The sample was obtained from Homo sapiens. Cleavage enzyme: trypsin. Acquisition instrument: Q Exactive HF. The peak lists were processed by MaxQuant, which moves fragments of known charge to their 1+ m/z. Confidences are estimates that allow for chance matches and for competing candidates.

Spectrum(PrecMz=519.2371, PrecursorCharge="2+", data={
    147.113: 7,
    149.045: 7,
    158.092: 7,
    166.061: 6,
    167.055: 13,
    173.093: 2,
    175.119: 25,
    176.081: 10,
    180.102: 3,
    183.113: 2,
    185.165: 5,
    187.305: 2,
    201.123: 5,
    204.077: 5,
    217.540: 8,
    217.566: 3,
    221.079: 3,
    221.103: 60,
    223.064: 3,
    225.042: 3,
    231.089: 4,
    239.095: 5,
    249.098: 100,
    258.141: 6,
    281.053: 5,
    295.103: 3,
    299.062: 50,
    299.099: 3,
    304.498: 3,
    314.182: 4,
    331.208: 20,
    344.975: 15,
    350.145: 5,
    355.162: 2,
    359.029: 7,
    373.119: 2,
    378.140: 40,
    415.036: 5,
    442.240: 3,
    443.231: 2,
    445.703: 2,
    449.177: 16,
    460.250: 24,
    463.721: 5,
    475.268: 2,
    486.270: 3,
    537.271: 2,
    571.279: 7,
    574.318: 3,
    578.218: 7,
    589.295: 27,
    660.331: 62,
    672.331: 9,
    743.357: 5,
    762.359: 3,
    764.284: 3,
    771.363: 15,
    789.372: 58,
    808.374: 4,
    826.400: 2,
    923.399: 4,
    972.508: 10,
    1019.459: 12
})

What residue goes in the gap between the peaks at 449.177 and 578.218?
With a residue mass of 129.043, glutamate (E) matches the gap of 129.041.

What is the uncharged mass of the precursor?
1036.460 Da, obtained as 2 × (m/z − 1.00728).

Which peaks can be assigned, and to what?
249.098 -> b2 | 660.331 -> y6 | 221.103 -> a2 | 789.372 -> y7 | 378.140 -> b3 | 589.295 -> y5 | 175.119 -> y1 | 460.250 -> y4 | 331.208 -> y3 | 449.177 -> b4 | 771.363 -> y7-H2O | 578.218 -> b5 | 571.279 -> y5-H2O | 158.092 -> y1-NH3 | 350.145 -> a3 | 463.721 -> y8++ | 231.089 -> b2-H2O | 314.182 -> y3-NH3 | 442.240 -> y4-H2O | 764.284 -> b7

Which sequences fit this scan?
[Gln->pyro-Glu]-QHEAEEGVR - confident, 99%

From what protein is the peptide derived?
Plectin (PLEC, Q15149), residues 2696 to 2704.

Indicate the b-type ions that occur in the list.
b2, b3, b4, b5 and b7.

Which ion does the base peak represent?
The peak at m/z 249.098 is the ion b2, which here means the first 2 residues (QH), charge 1+.